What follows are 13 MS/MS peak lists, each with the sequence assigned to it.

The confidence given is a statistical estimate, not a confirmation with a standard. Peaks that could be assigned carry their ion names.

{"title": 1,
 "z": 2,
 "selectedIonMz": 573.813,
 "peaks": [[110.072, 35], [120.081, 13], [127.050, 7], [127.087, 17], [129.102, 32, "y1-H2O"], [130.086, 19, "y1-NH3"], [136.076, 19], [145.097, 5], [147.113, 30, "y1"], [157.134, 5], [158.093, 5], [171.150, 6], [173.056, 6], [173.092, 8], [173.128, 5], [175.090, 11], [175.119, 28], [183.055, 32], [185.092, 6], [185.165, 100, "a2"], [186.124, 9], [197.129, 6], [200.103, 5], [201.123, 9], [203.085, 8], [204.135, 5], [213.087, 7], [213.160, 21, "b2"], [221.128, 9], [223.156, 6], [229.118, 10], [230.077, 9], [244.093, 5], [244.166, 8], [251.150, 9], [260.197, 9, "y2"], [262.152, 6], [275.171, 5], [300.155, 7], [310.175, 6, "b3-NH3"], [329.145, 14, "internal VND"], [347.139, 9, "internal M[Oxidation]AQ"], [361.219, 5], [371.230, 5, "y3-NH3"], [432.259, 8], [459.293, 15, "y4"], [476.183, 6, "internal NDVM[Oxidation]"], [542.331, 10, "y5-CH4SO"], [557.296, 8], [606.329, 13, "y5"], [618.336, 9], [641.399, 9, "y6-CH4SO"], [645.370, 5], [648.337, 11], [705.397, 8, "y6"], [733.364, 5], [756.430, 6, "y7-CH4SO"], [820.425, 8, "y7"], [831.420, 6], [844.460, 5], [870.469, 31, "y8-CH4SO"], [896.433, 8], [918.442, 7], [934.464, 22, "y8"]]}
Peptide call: LVNDVM[Oxidation]AQIK
Assignment confidence: high, 99%
Could also be: none found
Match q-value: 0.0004
Residues whose order the peaks leave open: L1-V2, A7-Q8

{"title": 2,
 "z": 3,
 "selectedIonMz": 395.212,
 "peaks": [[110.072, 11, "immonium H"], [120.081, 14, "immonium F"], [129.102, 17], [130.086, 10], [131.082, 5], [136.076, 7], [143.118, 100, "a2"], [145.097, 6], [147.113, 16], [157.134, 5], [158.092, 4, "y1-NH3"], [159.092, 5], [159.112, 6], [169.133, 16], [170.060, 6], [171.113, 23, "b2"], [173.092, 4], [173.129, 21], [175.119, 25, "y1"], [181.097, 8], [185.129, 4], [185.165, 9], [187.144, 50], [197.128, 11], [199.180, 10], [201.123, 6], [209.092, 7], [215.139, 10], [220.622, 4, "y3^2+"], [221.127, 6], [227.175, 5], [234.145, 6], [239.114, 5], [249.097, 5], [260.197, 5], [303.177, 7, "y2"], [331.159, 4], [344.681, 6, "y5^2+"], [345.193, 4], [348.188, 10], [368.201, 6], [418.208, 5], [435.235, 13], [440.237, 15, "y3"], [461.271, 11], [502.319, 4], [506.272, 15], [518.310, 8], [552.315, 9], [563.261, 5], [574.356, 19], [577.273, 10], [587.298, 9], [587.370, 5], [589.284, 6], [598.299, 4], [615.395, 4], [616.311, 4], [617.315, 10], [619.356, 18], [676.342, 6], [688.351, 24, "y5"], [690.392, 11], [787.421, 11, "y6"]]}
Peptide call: GIEPVTFHQR
Assignment confidence: high, 99%
Could also be: none found
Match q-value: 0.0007
Residues whose order the peaks leave open: G1-I2, E3-P4, T6-F7

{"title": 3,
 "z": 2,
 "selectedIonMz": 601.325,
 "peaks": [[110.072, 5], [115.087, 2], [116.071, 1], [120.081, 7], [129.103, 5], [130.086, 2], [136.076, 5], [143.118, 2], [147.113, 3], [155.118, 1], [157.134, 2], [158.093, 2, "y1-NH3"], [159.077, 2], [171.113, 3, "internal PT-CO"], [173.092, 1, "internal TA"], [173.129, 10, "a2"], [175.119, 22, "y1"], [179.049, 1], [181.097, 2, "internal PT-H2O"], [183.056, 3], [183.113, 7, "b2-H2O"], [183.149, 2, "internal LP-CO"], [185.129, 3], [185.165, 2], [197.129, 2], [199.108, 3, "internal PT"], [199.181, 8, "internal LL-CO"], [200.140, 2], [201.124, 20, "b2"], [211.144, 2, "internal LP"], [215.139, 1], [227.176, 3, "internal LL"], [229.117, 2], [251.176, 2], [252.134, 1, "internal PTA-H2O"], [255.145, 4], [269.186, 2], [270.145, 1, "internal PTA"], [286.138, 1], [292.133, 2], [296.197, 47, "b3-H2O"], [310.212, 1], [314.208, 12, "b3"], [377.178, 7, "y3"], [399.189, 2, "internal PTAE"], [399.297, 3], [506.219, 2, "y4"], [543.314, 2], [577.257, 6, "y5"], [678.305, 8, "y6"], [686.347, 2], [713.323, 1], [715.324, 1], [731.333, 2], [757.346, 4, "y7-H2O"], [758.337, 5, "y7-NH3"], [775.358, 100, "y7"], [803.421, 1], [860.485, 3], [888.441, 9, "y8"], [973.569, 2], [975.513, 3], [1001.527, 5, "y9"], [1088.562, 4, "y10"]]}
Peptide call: LSLLPTAESDR
Assignment confidence: high, 99%
Could also be: none found
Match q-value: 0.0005
Residues whose order the peaks leave open: S9-D10

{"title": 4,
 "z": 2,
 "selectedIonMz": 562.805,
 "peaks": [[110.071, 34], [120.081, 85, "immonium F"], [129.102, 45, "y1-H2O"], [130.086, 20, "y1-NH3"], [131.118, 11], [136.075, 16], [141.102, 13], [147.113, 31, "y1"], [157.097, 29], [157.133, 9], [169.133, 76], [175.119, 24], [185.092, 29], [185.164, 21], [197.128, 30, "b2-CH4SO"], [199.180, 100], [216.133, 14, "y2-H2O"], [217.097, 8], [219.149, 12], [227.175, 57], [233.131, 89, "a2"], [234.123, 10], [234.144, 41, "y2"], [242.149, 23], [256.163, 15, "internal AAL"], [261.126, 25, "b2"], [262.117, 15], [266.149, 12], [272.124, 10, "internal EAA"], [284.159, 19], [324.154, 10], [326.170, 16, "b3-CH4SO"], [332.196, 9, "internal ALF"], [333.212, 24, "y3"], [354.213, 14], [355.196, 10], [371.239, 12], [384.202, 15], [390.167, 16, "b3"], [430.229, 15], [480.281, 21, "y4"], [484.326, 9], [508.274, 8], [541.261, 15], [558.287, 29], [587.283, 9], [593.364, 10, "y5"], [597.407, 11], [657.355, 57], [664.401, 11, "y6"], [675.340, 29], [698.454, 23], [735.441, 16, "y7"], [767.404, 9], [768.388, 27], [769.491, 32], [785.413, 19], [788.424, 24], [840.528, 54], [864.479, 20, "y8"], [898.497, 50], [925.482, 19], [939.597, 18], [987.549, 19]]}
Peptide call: M[Oxidation]LEAALFVSK
Assignment confidence: high, 99%
Could also be: none found
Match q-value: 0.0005
Residues whose order the peaks leave open: M1-L2

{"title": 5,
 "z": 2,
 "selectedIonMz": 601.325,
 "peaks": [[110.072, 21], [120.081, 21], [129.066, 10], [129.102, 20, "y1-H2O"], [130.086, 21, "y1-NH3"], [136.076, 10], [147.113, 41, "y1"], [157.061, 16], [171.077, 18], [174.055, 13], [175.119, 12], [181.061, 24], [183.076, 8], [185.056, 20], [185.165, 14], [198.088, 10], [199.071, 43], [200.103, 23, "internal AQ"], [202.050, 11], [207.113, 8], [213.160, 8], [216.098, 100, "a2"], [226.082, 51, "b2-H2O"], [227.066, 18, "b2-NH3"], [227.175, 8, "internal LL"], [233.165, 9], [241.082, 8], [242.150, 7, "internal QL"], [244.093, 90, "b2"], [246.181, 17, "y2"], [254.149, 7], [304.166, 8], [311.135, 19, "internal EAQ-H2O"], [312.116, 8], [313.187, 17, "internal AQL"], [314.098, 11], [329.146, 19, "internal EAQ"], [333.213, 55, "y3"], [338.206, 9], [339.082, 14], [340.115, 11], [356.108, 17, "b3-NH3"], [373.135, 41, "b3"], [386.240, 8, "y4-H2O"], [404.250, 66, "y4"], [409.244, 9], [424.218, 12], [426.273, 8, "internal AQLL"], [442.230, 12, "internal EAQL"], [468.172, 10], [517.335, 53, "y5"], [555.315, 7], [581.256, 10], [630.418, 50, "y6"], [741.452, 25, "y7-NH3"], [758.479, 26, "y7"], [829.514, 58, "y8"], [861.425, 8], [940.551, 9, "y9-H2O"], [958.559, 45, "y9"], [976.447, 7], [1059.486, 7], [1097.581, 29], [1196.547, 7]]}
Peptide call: NEEAQLLASVK
Assignment confidence: high, 99%
Could also be: none found
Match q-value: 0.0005
Residues whose order the peaks leave open: N1-E2

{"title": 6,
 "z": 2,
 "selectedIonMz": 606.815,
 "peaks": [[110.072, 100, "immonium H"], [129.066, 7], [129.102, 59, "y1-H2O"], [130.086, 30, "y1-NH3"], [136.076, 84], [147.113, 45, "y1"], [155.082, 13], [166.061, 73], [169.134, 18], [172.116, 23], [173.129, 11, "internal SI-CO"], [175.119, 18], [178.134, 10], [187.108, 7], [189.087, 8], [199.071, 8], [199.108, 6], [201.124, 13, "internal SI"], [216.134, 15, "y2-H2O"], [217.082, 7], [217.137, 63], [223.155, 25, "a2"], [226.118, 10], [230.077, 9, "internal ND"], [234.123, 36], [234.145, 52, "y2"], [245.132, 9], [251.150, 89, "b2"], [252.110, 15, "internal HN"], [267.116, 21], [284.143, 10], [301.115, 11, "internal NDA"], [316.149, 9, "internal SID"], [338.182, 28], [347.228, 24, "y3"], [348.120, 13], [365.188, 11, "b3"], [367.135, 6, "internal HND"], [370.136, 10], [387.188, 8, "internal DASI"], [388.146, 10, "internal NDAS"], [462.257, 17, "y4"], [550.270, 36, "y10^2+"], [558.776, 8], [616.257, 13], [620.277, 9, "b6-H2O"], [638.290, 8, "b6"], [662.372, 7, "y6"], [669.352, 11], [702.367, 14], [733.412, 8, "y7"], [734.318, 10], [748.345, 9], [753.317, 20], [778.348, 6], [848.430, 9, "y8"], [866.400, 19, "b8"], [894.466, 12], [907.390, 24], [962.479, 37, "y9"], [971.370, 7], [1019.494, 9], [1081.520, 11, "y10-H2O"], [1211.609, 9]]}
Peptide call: IHNDASIDISK
Assignment confidence: high, 99%
Could also be: none found
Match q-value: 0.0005
Residues whose order the peaks leave open: none

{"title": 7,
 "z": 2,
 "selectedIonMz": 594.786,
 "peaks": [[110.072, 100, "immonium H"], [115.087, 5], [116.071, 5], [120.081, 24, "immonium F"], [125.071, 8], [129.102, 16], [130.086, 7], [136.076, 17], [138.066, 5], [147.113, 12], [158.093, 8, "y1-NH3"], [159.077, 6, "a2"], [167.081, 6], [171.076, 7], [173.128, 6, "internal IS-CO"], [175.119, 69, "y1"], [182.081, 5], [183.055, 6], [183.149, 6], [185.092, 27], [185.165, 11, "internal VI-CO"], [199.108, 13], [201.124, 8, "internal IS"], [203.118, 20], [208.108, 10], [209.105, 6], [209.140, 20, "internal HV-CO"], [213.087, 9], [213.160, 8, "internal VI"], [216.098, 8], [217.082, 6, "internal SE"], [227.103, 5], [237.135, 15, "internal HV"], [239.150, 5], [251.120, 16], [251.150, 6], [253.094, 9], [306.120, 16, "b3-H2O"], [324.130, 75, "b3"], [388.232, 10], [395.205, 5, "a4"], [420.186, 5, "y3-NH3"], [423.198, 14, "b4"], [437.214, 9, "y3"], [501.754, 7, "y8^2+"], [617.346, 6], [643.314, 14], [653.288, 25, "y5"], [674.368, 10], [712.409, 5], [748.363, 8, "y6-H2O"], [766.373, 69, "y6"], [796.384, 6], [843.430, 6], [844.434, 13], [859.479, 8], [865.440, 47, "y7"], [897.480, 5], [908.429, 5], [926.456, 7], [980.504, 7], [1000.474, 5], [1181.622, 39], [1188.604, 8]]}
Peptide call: DAHVISEFDR
Assignment confidence: high, 99%
Could also be: none found
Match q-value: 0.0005
Residues whose order the peaks leave open: D1-A2, S6-E7, F8-D9

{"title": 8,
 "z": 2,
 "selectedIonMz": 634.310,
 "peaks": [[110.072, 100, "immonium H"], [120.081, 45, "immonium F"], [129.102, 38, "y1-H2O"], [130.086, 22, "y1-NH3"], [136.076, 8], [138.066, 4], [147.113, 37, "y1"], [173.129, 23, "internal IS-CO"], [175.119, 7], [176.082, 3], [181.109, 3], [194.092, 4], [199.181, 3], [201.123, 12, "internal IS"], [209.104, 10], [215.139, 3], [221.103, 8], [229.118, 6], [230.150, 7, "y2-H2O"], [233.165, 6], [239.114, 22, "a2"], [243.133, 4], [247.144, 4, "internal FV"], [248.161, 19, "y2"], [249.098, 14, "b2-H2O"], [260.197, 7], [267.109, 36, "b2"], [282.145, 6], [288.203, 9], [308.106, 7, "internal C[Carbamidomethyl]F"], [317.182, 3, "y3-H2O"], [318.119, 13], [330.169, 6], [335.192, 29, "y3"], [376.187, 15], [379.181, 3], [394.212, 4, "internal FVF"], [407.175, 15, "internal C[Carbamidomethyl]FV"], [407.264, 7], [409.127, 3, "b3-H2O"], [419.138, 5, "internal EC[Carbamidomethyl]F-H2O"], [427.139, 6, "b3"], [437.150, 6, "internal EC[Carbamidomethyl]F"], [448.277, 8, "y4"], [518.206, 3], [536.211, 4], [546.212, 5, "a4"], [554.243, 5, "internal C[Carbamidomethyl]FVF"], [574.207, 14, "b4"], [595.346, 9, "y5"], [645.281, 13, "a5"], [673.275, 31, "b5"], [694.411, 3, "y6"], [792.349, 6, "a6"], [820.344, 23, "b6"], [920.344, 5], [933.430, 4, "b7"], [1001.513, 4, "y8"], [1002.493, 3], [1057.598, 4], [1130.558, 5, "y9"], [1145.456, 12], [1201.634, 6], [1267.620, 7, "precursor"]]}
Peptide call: HEC[Carbamidomethyl]FVFISTK
Assignment confidence: high, 99%
Could also be: none found
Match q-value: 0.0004
Residues whose order the peaks leave open: none

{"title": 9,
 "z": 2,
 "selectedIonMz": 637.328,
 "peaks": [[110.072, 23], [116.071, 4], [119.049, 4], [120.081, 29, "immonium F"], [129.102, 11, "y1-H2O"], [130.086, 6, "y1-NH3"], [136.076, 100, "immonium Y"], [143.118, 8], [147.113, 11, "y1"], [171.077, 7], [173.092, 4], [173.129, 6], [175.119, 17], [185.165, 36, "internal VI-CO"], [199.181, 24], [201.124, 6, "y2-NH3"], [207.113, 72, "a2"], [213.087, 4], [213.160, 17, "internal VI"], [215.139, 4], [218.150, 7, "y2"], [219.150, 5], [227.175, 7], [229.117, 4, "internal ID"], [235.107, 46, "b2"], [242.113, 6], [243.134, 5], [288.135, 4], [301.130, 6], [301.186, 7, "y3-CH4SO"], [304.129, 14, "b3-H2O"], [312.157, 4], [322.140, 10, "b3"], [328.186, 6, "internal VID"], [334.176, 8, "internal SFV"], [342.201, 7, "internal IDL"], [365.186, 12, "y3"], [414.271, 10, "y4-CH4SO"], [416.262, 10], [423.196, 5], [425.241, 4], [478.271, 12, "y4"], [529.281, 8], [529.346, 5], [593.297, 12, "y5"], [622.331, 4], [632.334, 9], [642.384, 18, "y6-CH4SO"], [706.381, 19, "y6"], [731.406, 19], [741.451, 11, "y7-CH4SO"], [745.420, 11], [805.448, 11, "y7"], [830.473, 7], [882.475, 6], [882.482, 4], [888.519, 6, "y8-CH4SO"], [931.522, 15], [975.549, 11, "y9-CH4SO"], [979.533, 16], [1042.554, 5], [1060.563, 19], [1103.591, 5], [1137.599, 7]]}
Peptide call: YASFVIDLM[Oxidation]AK
Assignment confidence: high, 99%
Could also be: none found
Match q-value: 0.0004
Residues whose order the peaks leave open: Y1-A2

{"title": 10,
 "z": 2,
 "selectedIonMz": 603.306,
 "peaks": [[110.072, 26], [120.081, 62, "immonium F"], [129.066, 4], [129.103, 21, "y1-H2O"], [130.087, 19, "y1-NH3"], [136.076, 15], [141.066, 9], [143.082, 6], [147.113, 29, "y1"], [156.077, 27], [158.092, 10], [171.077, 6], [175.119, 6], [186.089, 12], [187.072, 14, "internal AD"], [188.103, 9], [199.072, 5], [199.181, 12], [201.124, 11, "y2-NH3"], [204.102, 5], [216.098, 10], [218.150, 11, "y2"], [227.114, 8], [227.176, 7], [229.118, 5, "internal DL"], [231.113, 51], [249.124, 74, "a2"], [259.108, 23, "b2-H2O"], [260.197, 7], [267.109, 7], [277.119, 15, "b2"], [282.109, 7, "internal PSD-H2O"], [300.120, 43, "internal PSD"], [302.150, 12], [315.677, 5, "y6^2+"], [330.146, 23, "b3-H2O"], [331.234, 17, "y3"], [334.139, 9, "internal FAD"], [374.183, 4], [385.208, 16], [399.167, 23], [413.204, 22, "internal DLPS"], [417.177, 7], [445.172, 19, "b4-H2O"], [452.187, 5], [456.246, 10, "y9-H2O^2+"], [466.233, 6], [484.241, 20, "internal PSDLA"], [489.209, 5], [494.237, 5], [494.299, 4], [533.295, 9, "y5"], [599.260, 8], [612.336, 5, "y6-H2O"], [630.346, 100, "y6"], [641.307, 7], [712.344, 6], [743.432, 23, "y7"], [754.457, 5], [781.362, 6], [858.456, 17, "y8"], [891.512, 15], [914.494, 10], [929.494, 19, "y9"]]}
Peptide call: EFADLPSDLAK
Assignment confidence: high, 99%
Could also be: none found
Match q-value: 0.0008
Residues whose order the peaks leave open: E1-F2, S7-D8

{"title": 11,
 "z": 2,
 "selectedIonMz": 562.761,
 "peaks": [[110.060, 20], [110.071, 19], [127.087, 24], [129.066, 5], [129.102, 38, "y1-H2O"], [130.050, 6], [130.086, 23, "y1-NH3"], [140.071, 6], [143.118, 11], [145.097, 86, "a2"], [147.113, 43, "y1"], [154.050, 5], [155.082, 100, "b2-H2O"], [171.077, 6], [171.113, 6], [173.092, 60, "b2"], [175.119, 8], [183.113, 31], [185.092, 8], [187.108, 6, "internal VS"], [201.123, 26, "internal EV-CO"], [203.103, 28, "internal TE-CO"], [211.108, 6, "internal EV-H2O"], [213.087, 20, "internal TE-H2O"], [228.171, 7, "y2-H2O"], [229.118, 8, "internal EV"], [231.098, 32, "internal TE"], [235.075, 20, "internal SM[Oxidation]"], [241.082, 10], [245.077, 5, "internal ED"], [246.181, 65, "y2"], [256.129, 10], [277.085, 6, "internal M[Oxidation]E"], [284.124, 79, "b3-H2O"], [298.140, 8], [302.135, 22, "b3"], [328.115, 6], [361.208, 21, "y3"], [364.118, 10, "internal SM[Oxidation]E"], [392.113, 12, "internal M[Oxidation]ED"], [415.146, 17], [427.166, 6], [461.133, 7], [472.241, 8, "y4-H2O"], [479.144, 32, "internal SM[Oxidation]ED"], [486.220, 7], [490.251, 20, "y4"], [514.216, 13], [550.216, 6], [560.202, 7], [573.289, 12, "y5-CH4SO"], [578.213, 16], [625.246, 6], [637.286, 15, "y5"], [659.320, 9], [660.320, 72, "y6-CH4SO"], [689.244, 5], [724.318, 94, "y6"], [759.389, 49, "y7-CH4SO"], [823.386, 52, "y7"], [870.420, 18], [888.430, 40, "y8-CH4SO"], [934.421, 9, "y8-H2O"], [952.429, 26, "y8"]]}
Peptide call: ATEVSM[Oxidation]EDVK
Assignment confidence: high, 99%
Could also be: none found
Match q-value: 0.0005
Residues whose order the peaks leave open: A1-T2

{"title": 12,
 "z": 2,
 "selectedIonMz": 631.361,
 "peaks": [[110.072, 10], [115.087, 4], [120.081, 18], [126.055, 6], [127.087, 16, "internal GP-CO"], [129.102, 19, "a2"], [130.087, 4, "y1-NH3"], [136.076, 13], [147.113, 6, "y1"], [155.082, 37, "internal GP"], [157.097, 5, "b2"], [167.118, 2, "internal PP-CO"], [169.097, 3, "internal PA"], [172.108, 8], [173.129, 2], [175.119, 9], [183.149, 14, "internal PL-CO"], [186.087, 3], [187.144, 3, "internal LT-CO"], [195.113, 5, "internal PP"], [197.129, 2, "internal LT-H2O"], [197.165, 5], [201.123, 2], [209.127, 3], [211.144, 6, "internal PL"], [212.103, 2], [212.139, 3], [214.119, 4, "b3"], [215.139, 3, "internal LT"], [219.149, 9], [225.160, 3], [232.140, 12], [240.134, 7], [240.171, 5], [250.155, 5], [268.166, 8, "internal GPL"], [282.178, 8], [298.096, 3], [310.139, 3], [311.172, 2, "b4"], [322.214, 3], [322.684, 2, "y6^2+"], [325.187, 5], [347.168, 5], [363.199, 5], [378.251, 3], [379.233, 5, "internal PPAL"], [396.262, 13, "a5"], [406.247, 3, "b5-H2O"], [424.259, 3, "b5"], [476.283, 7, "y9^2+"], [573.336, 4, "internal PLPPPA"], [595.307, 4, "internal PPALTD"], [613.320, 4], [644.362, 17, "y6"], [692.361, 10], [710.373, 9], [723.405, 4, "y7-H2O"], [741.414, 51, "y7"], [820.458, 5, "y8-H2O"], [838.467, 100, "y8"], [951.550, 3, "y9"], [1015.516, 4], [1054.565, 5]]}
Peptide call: GVGPLPPPALTDK
Assignment confidence: high, 99%
Could also be: none found
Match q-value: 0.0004
Residues whose order the peaks leave open: G1-V2, P8-D12

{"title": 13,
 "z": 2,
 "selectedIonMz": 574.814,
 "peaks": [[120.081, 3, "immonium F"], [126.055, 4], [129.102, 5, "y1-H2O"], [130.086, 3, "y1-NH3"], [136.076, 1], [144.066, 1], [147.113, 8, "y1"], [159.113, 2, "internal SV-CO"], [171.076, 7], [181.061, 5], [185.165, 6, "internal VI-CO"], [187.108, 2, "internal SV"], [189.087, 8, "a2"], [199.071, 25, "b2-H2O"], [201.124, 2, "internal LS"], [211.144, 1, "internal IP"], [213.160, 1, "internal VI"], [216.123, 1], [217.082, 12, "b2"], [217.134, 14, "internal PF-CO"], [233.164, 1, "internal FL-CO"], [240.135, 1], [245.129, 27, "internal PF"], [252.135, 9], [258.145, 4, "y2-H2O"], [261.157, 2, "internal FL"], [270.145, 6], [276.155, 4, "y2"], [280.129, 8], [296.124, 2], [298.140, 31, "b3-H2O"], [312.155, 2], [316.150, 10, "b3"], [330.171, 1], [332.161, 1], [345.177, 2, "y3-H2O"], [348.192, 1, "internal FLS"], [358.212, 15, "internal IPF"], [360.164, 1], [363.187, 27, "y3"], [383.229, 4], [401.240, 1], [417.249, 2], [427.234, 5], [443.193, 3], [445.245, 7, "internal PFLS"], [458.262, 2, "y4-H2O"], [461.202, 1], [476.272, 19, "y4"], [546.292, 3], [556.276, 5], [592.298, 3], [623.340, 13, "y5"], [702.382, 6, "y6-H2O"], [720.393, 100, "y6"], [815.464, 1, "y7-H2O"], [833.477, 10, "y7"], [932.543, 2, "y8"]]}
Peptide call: ESVIPFLSEK
Assignment confidence: high, 99%
Could also be: none found
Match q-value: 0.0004
Residues whose order the peaks leave open: E1-S2

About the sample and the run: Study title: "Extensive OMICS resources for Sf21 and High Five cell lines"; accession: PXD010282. The study's record names Spodoptera frugiperda and Trichoplusia ni. enzyme=trypsin. Fragment peaks have been charge-reduced to 1+ wherever their charge could be determined.